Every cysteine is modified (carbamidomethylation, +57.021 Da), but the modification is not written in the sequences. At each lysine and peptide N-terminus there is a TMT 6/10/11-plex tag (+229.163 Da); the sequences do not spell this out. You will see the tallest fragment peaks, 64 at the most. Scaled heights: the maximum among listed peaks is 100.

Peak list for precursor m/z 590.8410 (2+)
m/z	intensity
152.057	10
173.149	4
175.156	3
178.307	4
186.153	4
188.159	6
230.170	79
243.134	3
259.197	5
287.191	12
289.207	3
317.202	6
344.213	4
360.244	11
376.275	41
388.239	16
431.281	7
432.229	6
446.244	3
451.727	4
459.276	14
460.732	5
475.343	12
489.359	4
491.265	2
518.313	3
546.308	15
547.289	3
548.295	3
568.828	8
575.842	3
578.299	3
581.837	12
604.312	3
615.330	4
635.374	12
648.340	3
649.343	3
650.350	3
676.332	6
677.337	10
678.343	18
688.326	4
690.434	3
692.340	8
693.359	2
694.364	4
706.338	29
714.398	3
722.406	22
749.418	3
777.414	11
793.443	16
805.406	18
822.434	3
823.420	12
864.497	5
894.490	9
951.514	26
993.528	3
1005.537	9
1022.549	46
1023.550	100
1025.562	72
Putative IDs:
1) GTASCVK | 99%
Modifications: only the fixed ones | Formula: C44[13C]8H91N11[15N]2O15S | Monoisotopic mass: 1179.6687 Da | Precursor error: -1.1 ppm | Explained intensity: 47% | Protein: Mucin-13 (Muc13, P19467) | Location: 244-250 | Organism: Mus musculus | Neutral mass: 1179.667 Da
What each peak is: 230.170 is intact tag, 259.197 is a1, 287.191 is b1, 360.244 is a2, 376.275 is y1, 388.239 is b2, 431.281 is a3, 459.276 is b3, 475.343 is y2, 518.313 is a4, 546.308 is b4, 581.837 is precursor-H2O^2, 635.374 is y3, 678.343 is a5, 688.326 is b5-H2O, 706.338 is b5, 722.406 is y4, 777.414 is a6, 793.443 is y5, 805.406 is b6, 894.490 is y6

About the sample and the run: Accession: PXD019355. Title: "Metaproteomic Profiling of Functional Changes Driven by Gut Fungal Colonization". The sample was obtained from Mus musculus. Recorded for this sample: material: jejunal tissue. The proteins were cleaved with trypsin. Recorded with HCD fragmentation (instrument: Orbitrap Fusion Lumos).